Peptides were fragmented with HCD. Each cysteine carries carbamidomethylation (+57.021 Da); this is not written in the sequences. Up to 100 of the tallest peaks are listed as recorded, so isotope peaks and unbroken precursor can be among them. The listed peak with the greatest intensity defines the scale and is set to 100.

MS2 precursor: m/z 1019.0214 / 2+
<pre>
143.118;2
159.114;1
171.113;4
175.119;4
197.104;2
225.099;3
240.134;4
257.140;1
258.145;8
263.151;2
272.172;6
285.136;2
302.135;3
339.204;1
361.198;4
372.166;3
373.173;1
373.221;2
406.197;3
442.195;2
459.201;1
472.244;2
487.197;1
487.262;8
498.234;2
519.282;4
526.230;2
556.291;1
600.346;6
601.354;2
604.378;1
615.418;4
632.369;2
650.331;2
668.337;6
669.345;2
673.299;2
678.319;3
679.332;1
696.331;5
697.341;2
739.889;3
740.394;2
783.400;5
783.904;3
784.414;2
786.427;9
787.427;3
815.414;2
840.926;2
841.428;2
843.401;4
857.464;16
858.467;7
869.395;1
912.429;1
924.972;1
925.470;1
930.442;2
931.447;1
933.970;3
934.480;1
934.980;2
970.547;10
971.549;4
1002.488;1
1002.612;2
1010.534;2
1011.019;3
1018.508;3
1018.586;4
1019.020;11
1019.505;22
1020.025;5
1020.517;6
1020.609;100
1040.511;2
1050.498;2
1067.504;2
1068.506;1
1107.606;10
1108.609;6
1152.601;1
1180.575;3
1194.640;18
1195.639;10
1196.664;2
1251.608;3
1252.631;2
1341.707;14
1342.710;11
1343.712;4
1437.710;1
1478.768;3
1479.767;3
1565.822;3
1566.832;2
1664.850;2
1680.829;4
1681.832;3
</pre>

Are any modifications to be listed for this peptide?
None.

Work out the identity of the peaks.
175.119 y1, 272.172 y2, 373.221 y3, 487.262 y4, 600.346 y5, 786.427 y6, 857.464 y7, 970.547 y8, 1107.606 y9, 1194.640 y10, 1341.707 y11, 1478.768 y12, 739.889 y12(2+), 783.400 y13(2+), 1680.829 y14, 840.926 y14(2+), 933.970 y16(2+), 171.113 b2, 258.145 b3, 472.244 b5, 696.331 b7, 843.401 b8, 930.442 b9, 1067.504 b10, 1180.575 b11, 1251.608 b12, 1437.710 b13, 924.972 y16-H2O(2+), 240.134 b3-H2O, 339.204 b4-H2O, 678.319 b7-H2O, 912.429 b9-H2O, 143.118 a2, 668.337 a7, 1019.020 parent(2+), 197.104 internal-SH-CO, 225.099 internal-SH, 257.140 internal-HF-CO, 285.136 internal-HF, 302.135 internal-SVD, 372.166 internal-SHF, 459.201 internal-SHFS, 487.197 internal-DSHF, 373.173 internal-SHF M+1, 601.354 y5 M+1, 669.345 a7 M+1, 697.341 b7 M+1, 740.394 y12(2+) M+1, 783.904 y13(2+) M+1, 787.427 y6 M+1, 841.428 y14(2+) M+1, 858.467 y7 M+1, 925.470 y16-H2O(2+) M+1, 931.447 b9 M+1, 971.549 y8 M+1, 1068.506 b10 M+1, 1108.609 y9 M+1, 1195.639 y10 M+1, 1342.710 y11 M+1, 1343.712 y11 M+2, 1479.767 y12 M+1, 1681.832 y14 M+1

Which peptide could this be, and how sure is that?
  AVSVDSHFSHLAWINTPR - secure

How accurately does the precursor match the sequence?
Compared with the calculated m/z (1019.0187), the error amounts to +2.7 ppm.

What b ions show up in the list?
b2, b3, b5, b7, b8, b9, b10, b11, b12 and b13.

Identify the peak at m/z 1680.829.
Assignment for m/z 1680.829: y14, i.e. the last 14 residues (DSHFSHLAWINTPR), charge 1+.

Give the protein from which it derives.
Thioredoxin-dependent peroxide reductase, mitochondrial (PRDX3, P30048), residues 131 to 148.